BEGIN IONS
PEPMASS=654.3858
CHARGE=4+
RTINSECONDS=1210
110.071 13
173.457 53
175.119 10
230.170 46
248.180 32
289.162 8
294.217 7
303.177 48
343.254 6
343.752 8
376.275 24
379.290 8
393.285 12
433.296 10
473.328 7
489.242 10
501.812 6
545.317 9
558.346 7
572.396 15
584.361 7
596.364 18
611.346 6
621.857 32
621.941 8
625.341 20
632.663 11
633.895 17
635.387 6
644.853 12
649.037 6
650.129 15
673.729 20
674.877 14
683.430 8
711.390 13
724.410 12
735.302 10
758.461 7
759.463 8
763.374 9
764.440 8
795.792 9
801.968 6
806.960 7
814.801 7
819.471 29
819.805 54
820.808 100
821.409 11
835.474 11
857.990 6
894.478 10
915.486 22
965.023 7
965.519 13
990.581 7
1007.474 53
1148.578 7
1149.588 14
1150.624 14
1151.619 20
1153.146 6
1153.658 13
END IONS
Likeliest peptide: [TMT6plex]-K[TMT6plex]VVGC[Carbamidomethyl]SC[Carbamidomethyl]VVVK[TMT6plex]DYGK[TMT6plex]
Est. probability: 99%
Formula: C105[13C]16H204N24[15N]4O30S2 | Monoisotopic mass: 2613.5158 Da | Bond coverage: 11 of 14 | Source protein: Small ribosomal subunit protein eS12 (RPS12, P25398) | Position in protein: 102-116 | Order not shown by the fragments: G4-C5, S6-C7, V10-K11
Fragment matches: y_1 (376.275), y_2 (433.296), y_3 (596.364), y_4 (711.390), y_6++ (584.361), y_7++ (633.895), y_8++ (683.430), y_10++ (806.960), y_12++ (915.486), y_13++ (965.023), b_1++ (294.217), b_2++ (343.752), b_3++ (393.285), b_5++ (501.812), b_7++ (625.341), b_8++ (674.877), b_9++ (724.410), b_11+++ (635.387), b_12+++ (673.729), p-NH3++++ (650.129), cleaved tag (230.170), y_13++ iso1 (965.519)

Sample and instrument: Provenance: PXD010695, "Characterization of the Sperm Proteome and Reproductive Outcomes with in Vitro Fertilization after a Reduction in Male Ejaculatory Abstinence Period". organism=Homo sapiens. Conditions of this sample: material: sperm from semen; clinical group: normal. For digestion, trypsin was used. Spectra were recorded on Orbitrap Fusion using HCD fragmentation.